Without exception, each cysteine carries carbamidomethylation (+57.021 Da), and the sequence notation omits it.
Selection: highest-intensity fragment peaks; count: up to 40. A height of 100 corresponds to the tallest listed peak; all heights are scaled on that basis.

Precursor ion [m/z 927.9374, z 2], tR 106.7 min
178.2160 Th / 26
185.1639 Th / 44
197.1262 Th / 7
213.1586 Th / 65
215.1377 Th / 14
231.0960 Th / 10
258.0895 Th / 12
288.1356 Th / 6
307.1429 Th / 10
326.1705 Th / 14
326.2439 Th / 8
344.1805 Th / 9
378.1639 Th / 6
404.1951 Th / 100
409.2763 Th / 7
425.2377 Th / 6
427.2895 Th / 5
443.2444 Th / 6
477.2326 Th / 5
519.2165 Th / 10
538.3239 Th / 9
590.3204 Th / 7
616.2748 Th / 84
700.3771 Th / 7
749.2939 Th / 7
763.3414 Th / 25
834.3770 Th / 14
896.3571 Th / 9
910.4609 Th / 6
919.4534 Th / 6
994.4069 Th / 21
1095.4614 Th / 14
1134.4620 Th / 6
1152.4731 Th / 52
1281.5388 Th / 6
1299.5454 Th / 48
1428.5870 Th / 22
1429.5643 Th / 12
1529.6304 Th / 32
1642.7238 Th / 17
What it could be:
1. IVITEFGTCAFPDPCK (prob. 99%)
Backbone bonds with an ion: 13 of 15
Protein match: Retinoid isomerohydrolase (RPE65, Q16518)
Location: 98-113
Observed mass: 1853.860 Da
Residues whose order the peaks leave open: I1-V2, C15-K16
Identified fragments: 185.1639 [a2], 197.1262 [int. IT-H2O], 213.1586 [b2], 215.1377 [int. IT], 231.0960 [int. TE], 258.0895 [int. PC], 307.1429 [y2], 326.1705 [int. ITE-H2O], 326.2439 [b3], 344.1805 [int. ITE], 378.1639 [int. TEF], 404.1951 [y3], 409.2763 [b4-H2O], 427.2895 [b4], 519.2165 [y4], 538.3239 [b5-H2O], 616.2748 [y5], 763.3414 [y6], 834.3770 [y7], 994.4069 [y8], 1095.4614 [y9], 1134.4620 [y10-H2O], 1152.4731 [y10], 1281.5388 [y11-H2O], 1299.5454 [y11], 1428.5870 [y12], 1529.6304 [y13], 1642.7238 [y14]

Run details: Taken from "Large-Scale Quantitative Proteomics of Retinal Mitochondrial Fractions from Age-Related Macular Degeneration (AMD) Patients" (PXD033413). Source organism: Homo sapiens. Sample conditions: material: retinal pigment epithelium, organelle-enriched fraction; clinical group: early AMD (Minnesota Grading System stage 2). Digestion was done with trypsin. Which instrument? Orbitrap Fusion Lumos.